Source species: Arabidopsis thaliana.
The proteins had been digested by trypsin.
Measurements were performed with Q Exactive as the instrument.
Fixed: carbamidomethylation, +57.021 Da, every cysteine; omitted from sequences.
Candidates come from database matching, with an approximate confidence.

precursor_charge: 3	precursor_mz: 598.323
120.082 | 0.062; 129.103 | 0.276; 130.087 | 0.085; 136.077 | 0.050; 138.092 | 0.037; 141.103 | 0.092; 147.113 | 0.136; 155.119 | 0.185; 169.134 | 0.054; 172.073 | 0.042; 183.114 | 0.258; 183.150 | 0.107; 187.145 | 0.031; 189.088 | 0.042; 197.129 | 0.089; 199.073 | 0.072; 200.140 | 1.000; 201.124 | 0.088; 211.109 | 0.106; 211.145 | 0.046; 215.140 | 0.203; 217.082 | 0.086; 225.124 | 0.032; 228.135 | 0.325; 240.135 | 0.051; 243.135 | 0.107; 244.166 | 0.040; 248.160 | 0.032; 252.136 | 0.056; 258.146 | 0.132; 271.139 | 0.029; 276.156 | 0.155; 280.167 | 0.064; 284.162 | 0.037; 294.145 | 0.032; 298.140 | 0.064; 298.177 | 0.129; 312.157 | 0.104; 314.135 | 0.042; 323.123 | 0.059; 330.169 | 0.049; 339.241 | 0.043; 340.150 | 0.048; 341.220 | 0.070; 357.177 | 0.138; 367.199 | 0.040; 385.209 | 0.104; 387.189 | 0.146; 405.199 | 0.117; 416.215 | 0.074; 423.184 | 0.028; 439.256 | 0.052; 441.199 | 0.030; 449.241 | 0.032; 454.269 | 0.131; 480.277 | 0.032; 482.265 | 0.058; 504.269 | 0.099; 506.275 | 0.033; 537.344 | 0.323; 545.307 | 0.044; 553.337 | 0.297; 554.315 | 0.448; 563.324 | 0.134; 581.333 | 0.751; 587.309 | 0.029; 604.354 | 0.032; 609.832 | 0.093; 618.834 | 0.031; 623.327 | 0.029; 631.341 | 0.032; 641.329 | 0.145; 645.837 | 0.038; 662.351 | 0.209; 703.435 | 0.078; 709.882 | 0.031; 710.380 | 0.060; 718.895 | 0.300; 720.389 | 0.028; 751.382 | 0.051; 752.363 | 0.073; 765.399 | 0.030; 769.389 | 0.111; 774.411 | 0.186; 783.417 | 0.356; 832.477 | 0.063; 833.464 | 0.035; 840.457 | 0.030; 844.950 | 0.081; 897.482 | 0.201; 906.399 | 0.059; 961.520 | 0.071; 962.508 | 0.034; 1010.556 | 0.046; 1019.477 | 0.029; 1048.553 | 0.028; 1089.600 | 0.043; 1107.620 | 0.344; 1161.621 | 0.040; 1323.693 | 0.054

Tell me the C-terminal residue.
Lysine [K].

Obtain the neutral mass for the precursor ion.
Multiplying (m/z − 1.00728) by 3 gives a neutral mass of 1791.947 Da.

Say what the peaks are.
147.113 y(1) +K
276.156 y(2) +E
405.199 y(3) +E
504.269 y(4) +V
641.329 y(5) +H
769.389 y(6) +Q
897.482 y(7) +K
449.241 y(7)++
1010.556 y(8) +I
1107.620 y(9) +P
554.315 y(9)++
618.834 y(10)++ +E
1323.693 y(11) +S
662.351 y(11)++
718.895 y(12)++ +L
783.417 y(13)++ +E
228.135 b(2) +NL
357.177 b(3) +E
129.103 y(1)-H2O
130.087 y(1)-NH3
258.146 y(2)-H2O
387.189 y(3)-H2O
312.157 y(5)-H2O++
751.382 y(6)-H2O
752.363 y(6)-NH3
1089.600 y(9)-H2O
545.307 y(9)-H2O++
609.832 y(10)-H2O++
709.882 y(12)-H2O++
710.380 y(12)-NH3++
774.411 y(13)-H2O++
211.109 b(2)-NH3
340.150 b(3)-NH3
200.140 a(2)
183.114 internal LS-H2O
183.150 internal PI-CO
189.088 internal SE-CO
199.073 internal SE-H2O
201.124 internal LS
211.145 internal PI
215.140 internal LE-CO
217.082 internal SE
225.124 internal LE-H2O
243.135 internal LE
314.135 internal SEP
330.169 internal ELS
339.241 internal PIK
604.354 internal PIKQH

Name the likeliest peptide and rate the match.
NLELSEPIKQHVEEK
Probability correct: 99%

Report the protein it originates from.
Similarity to ribosomal protein 30S subunit (Q9FLV3), residues 147 to 161; it is shared, with other genes numbering 1.